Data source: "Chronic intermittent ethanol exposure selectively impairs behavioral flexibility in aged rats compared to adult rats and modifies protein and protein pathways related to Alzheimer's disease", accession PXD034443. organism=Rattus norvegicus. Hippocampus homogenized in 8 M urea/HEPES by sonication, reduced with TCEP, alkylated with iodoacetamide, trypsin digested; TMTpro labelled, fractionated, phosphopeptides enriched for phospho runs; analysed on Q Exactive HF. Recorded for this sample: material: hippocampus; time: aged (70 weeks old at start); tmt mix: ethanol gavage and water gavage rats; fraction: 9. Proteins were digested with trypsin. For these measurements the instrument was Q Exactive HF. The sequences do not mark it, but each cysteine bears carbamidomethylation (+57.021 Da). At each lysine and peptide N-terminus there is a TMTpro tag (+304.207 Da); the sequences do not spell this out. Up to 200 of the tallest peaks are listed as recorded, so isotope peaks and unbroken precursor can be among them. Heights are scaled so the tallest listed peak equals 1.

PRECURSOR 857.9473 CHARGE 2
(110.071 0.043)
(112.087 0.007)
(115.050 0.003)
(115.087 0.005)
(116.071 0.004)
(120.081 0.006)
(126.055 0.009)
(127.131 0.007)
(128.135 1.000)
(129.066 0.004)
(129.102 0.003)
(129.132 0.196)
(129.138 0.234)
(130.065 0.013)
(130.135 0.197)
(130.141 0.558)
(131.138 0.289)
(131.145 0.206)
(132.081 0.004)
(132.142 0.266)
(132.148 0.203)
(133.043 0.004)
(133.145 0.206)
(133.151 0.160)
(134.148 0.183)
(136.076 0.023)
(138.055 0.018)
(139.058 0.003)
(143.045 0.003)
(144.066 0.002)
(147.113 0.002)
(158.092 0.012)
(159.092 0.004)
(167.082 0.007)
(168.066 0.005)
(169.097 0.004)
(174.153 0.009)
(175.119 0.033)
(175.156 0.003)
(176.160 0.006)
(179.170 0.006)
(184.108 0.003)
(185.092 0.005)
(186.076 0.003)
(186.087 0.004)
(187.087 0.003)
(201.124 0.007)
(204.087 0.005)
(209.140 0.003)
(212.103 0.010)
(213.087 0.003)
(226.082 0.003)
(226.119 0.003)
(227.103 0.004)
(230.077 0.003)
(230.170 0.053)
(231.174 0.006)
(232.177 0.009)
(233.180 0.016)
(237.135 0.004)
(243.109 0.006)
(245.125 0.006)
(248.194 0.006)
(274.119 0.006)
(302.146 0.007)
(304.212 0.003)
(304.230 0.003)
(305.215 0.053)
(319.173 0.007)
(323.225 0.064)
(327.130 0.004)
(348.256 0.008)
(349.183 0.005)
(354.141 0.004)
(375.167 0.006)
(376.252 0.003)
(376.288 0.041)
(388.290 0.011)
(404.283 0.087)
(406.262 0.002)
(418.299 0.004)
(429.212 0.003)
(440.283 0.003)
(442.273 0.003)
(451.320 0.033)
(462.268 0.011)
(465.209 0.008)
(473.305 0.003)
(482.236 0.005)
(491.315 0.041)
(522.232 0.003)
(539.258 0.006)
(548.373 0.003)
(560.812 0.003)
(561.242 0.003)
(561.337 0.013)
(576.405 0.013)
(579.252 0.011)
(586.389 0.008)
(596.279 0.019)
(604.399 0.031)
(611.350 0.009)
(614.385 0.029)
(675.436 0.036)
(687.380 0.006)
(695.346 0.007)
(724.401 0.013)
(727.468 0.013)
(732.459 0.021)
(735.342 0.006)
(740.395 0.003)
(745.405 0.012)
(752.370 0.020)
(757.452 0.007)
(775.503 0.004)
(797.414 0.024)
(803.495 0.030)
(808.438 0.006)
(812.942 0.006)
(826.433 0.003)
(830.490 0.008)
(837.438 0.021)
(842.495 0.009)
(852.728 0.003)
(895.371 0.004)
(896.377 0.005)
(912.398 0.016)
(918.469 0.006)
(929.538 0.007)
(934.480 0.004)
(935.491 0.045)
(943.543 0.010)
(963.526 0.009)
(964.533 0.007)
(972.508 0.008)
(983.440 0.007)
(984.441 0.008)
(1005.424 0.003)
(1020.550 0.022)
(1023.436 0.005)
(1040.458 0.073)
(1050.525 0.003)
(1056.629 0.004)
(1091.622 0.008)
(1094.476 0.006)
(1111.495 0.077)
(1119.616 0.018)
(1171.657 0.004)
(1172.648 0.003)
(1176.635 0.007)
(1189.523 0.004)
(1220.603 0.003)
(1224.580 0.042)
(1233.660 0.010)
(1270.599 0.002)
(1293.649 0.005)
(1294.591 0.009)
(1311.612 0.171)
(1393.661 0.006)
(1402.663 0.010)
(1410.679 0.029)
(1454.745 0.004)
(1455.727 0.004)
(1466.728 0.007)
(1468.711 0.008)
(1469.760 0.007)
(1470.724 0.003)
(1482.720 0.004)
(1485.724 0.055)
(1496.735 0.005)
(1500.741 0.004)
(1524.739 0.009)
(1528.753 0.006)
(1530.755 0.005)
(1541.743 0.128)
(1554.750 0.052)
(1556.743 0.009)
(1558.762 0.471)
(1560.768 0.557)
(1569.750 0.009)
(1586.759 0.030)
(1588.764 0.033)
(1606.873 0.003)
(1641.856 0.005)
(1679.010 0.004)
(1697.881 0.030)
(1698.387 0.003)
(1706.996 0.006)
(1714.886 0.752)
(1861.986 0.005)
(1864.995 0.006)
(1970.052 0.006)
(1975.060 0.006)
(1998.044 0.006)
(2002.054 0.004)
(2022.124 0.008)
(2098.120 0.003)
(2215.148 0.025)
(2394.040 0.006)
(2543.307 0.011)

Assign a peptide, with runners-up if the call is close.
VSLAGACGVGGYGSR, almost certain, 99%

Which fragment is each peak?
y1 at 175.119; y3 at 319.173; y4 at 482.236; y5 at 539.258; y6 at 596.279; y7 at 695.346; y8 at 752.370; y9 at 912.398; y10 at 983.440; y11 at 1040.458; y12 at 1111.495; y13 at 1224.580; y14 at 1311.612; b1 at 404.283; b2 at 491.315; b3 at 604.399; b4 at 675.436; b5 at 732.459; b6 at 803.495; b7 at 963.526; b8 at 1020.550; b9 at 1119.616; b10 at 1176.635; b11 at 1233.660; y1-17 at 158.092; y2-17 at 245.125; y3-17 at 302.146; y4-17 at 465.209; y5-17 at 522.232; y6-17 at 579.252; y8-17 at 735.342; y9-17 at 895.371; y11-17 at 1023.436; y12-17 at 1094.476; y14-17 at 1294.591; b2-18 at 473.305; b3-18 at 586.389; a1 at 376.288; a3 at 576.405; a6 at 775.503; a9 at 1091.622; parent at 1714.886; immonium R-17 at 112.087; immonium C(cam) at 133.043; immonium Y at 136.076; tag ion at 305.215; tag reporter at 127.131; tag reporter at 128.135; tag reporter at 129.132; tag reporter at 129.138; tag reporter at 130.135; tag reporter at 130.141; tag reporter at 131.138; tag reporter at 131.145; tag reporter at 132.142; tag reporter at 132.148; tag reporter at 133.145; tag reporter at 133.151; tag reporter at 134.148; b7 M+1 at 964.533; y10 M+1 at 984.441

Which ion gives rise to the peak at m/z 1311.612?
At m/z 1311.612 the ion is y14, which denotes the last 14 residues (SLAGACGVGGYGSR), charge 1+.

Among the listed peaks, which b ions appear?
b1, b2, b3, b4, b5, b6, b7, b8, b9, b10 and b11.

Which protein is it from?
Keratin, type II cytoskeletal 5 (KRT5, P13647, Homo sapiens), residues 49 to 63.

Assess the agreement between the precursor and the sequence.
Theoretical m/z 857.9469; mass error +0.4 ppm.